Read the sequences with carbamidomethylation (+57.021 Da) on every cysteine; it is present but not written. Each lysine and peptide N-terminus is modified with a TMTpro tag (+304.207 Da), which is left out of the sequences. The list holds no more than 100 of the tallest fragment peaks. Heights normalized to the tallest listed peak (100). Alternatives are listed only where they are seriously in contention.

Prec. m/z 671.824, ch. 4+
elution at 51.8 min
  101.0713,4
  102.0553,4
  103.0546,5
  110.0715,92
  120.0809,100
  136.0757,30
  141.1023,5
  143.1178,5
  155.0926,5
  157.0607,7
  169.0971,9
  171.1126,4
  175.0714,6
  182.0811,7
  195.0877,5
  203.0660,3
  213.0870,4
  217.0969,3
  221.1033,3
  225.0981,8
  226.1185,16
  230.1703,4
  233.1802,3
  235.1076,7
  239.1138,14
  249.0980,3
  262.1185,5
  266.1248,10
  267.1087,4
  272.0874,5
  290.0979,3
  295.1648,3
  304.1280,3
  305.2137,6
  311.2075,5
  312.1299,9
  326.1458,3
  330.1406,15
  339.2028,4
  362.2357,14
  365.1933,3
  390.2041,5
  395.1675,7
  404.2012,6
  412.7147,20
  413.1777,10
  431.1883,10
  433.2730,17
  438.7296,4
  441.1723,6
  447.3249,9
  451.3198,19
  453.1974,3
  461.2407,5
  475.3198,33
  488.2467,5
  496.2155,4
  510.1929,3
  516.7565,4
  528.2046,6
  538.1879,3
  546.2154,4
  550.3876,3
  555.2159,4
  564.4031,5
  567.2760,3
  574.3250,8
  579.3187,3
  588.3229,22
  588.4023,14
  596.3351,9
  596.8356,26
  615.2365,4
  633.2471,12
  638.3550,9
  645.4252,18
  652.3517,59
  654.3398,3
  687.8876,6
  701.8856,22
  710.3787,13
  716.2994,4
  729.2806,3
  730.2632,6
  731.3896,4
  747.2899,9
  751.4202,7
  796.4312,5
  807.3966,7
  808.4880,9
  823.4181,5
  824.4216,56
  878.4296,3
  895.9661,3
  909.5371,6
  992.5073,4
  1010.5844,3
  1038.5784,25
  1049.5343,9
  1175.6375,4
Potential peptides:
1) GILGYTEHQVVSSDFNSDTHSS (prob. 99%)
Modifications: only the fixed ones
Monoisotopic mass: 2683.2686 Da
Share of listed intensity explained: 64%
Cleavages seen: 17 of 21
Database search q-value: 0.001
Protein match: Glyceraldehyde-3-phosphate dehydrogenase (GAPDH, P04406)
Location: 272-293
Peptide ends: one end was not made by the enzyme
Residues the ladder does not order: S12-D14, H20-S22
Fragment annotation:
101.0713 → Imm-Q
102.0553 → Imm-E
110.0715 → Imm-H
120.0809 → Imm-F
136.0757 → Imm-Y
143.1178 → internal LG-CO
171.1126 → internal LG
175.0714 → y2-H2O+
203.0660 → internal SD
221.1033 → internal TH-H2O
225.0981 → internal HS
239.1138 → internal TH
249.0980 → internal EH-H2O
262.1185 → internal FN
266.1248 → internal HQ
267.1087 → internal EH
272.0874 → internal SSD-H2O
290.0979 → internal SSD
305.2137 → whole tag
312.1299 → y3-H2O+
326.1458 → internal THS
330.1406 → y3+
362.2357 → b1+
365.1933 → internal HQV
395.1675 → internal EHQ
413.1777 → y4-H2O+
431.1883 → y4+
441.1723 → internal SDTH
447.3249 → a2+
475.3198 → b2+
496.2155 → internal TEHQ
528.2046 → y5-H2O+
546.2154 → y5+
579.3187 → b8-H2O++
588.3229 → b8++
588.4023 → b3+
615.2365 → y6-H2O+
633.2471 → y6+
645.4252 → b4+
652.3517 → b9++
701.8856 → b10++
729.2806 → y7-H2O+
730.2632 → y7-NH3+
747.2899 → y7+
751.4202 → b11++
808.4880 → b5+
895.9661 → b14++
909.5371 → b6+
1010.5844 → a7+
1038.5784 → b7+
1175.6375 → b8+

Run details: Species: Homo sapiens. Recorded for this sample: strain: PC3; fraction: 7. Protein cleavage by trypsin. Acquisition details: instrument Q Exactive, fragmentation HCD.